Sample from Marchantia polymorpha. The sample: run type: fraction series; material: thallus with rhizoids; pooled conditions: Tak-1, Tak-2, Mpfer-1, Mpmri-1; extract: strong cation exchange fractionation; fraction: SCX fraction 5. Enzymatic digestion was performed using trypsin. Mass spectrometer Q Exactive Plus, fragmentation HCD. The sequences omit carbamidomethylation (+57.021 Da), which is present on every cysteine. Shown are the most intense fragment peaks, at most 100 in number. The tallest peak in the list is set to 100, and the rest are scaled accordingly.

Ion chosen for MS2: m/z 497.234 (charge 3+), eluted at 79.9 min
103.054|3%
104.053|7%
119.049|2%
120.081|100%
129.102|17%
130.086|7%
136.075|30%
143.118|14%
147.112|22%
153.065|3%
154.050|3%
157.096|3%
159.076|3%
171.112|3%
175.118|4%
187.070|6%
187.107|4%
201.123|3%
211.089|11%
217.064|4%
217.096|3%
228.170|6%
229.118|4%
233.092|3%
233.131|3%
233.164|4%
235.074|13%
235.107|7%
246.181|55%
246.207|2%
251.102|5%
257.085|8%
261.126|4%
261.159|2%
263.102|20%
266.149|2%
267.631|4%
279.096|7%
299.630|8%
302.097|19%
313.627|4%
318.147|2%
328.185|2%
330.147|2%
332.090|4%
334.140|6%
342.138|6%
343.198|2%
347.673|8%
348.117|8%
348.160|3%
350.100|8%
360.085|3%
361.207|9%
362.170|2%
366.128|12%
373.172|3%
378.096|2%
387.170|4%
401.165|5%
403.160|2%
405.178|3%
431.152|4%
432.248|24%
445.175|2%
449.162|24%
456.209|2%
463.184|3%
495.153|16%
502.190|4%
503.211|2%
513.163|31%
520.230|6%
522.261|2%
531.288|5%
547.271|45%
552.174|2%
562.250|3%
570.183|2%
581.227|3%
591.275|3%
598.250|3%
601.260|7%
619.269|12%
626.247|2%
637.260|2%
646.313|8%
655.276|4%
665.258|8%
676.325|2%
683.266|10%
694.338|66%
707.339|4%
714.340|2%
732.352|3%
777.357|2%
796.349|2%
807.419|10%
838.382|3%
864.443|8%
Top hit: YDSM[Oxidation]LGIFDADVK (0.99)
PTMs: oxidation on M4 | Molecular formula: C66H100N14O23S | Theoretical neutral mass: 1488.6806 Da | Share of listed intensity explained: 81% | Bond coverage: 11 of 12 | Species: Marchantia polymorpha | Precursor neutral mass: 1488.680 Da | Stretches of unproven order: Y1-D2
Annotated peaks:
- 120.081: immonium F
- 694.338: y6
- 246.181: y2
- 547.271: y5
- 513.163: b4
- 136.075: immonium Y
- 449.162: b4-CH4SO
- 432.248: y4
- 147.112: y1
- 263.102: internal FD
- 302.097: internal DAD
- 129.102: y1-H2O
- 495.153: b4-H2O
- 143.118: internal LG-CO
- 235.074: internal SM[Oxidation]
- 619.269: b6-CH4SO
- 366.128: b3
- 683.266: b6
- 807.419: y7
- 361.207: y3
- 347.673: y6^2+
- 350.100: internal DSM[Oxidation]
- 864.443: y8
- 665.258: b6-H2O
- 348.117: b3-H2O
- 104.053: immonium M
- 279.096: b2
- 130.086: y1-NH3
- 235.107: internal FD-CO
- 187.070: internal DA
- 334.140: internal FDA
- 228.170: y2-H2O
- 401.165: internal DADV
- 251.102: a2
- 332.090: internal DSM[Oxidation]-H2O
- 217.064: internal SM[Oxidation]-H2O
- 655.276: a6
- 261.126: internal M[Oxidation]L
- 233.164: internal IF-CO
- 171.112: internal LG
- 405.178: internal SM[Oxidation]LG
- 598.250: a5
- 233.131: internal M[Oxidation]L-CO
- 348.160: internal SM[Oxidation]L
- 159.076: internal DA-CO
- 732.352: b7-CH4SO
- 562.250: b5-CH4SO
- 463.184: internal DSM[Oxidation]L
- 626.247: b5
- 318.147: internal M[Oxidation]LG
- 330.147: internal SM[Oxidation]L-H2O
- 261.159: internal IF
- 676.325: y6-H2O
- 343.198: y3-H2O
- 796.349: b7
Probably co-isolated: VEVLEAAMDVGAER, 3+, precursor 496.92. Ions: y1 175.118, b2 229.118, b3 328.185, y5 531.288, y6 646.313, y7 777.357